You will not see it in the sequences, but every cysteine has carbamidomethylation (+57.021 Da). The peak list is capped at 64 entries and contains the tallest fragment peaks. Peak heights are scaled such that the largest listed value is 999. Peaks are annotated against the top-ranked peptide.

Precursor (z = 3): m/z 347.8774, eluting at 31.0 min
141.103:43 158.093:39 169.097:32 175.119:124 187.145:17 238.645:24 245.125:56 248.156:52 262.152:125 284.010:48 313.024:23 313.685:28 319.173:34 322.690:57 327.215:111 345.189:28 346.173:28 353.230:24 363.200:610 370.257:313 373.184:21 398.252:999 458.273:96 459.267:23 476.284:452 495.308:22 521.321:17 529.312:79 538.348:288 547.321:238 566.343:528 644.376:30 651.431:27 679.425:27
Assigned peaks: y1 at 175.12, y2 at 262.15, y3 at 363.20, y4 at 476.28, y4++ at 238.65, y5 at 547.32, y6 at 644.38, y6++ at 322.69, b3 at 327.22, b4 at 398.25, b5 at 495.31, b5++ at 248.16, b6 at 566.34, b7 at 679.43, y1-NH3 at 158.09, y2-NH3 at 245.13, y3-H2O at 345.19, y3-NH3 at 346.17, y4-H2O at 458.27, y5-H2O at 529.31, y6-H2O++ at 313.69, a4 at 370.26, a6 at 538.35, a7 at 651.43, internal AP-CO at 141.10, internal AP at 169.10
Rank 1: RLGAPALTSR (confidence 99%)
Modified residues: none | Chemical formula: C44H80N16O13 | Precursor error: +1.2 ppm | Bond coverage: 7 of 9 | Species: Homo sapiens | Neutral mass: 1040.610 Da | Residues the ladder does not order: R1-G3

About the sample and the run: In terms of species, the sample is from Homo sapiens. Fragmented by HCD.